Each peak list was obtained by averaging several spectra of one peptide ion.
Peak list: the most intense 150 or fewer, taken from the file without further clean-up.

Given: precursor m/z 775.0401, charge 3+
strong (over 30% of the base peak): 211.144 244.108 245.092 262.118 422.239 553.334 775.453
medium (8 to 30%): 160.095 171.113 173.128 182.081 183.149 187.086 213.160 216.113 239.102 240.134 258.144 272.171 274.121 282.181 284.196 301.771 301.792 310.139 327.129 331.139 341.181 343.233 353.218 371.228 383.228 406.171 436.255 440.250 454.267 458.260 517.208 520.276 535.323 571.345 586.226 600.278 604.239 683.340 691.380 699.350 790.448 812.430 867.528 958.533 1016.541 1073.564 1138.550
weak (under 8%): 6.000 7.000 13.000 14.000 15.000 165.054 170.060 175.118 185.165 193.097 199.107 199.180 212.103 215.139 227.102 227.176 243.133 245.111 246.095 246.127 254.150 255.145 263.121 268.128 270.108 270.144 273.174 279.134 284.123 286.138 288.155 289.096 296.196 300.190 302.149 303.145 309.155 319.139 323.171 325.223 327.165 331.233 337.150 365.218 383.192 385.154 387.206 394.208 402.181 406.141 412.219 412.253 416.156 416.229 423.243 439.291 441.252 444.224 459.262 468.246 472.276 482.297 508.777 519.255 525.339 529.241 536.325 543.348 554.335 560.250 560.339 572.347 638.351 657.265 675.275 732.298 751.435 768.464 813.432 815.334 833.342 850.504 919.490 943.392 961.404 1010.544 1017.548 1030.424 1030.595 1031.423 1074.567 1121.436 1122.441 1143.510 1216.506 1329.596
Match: VASISLPTSC[Carbamidomethyl]ASAGTQC[Carbamidomethyl]LISGWG (90%)
Modifications: carbamidomethylation on C10 and carbamidomethylation on C17
Formula: C98H159N27O34S2
Marked peaks:
mz,ion
171.113,b2
240.134,b3-H2O
244.108,y2-H2O
245.111,y2-H2O 13C
258.144,b3
262.118,y2
263.121,y2 13C
268.128,internal PTS-H2O
270.144,internal SIS-H2O
286.138,internal PTS
288.155,internal SIS
319.139,y3
331.139,internal SGW
343.233,a4
353.218,b4-H2O
371.228,b4
387.206,internal C[Carbamidomethyl]LI
402.181,internal QC[Carbamidomethyl]L
406.141,internal SC[Carbamidomethyl]AS
406.171,y4
440.250,b5-H2O
441.252,b5-H2O 13C
444.224,internal ISGW
458.260,b5
459.262,b5 13C
517.208,internal PTSC[Carbamidomethyl]A
519.255,y5
543.348,a6
553.334,b6-H2O
554.335,b6-H2O 13C
571.345,b6
572.347,b6 13C
604.239,internal PTSC[Carbamidomethyl]AS
751.435,b8-H2O

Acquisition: Biological source: Escherichia coli. Which fragmentation method? HCD.